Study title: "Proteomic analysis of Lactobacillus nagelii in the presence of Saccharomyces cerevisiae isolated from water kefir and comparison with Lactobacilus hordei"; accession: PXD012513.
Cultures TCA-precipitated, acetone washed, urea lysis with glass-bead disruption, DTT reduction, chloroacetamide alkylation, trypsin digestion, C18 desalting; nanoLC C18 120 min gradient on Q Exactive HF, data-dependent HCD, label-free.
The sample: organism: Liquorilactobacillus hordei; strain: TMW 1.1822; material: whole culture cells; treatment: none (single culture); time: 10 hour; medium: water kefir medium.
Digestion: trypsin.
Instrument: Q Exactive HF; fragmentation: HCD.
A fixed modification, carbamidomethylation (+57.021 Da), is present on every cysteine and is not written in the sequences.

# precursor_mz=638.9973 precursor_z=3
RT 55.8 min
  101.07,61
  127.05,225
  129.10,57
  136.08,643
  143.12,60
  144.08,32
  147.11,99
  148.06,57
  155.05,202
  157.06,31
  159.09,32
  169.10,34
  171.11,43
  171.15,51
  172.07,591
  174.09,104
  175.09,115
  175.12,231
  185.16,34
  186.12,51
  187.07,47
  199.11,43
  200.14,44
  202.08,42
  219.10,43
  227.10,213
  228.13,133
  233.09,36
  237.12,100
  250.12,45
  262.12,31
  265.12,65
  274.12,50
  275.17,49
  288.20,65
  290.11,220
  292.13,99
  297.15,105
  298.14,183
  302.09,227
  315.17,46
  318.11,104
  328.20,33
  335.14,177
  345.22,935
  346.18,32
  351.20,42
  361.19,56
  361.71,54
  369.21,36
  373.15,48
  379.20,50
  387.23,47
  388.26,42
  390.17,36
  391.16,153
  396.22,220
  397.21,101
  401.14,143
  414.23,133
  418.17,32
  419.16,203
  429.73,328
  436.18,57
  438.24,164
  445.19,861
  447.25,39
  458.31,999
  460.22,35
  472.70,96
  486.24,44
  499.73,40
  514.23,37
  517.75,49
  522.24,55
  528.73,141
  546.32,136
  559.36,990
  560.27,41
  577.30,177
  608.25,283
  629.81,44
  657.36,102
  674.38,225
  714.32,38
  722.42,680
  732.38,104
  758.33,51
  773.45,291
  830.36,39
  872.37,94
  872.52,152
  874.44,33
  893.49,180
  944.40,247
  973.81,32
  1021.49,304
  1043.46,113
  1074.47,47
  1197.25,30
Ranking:
- ADVKEDGDNVVVQSALQK, 0.70
- ADKVEDGDNVVVQSALQK, 0.30
Measured neutral mass: 1913.970 Da
Peak assignments (top candidate):
101.07: Q immonium
129.10: y1-18
147.11: y1
187.07: b2
199.11: b4-17(2+)
275.17: y2
387.23: y7(2+)
388.26: y3
396.22: b4-18
397.21: b4-17
414.23: b4
472.70: b9(2+)
522.24: b10(2+)
546.32: y5
657.36: y6-17
674.38: y6
773.45: y7
830.36: b8
872.52: y8
944.40: b9
1043.46: b10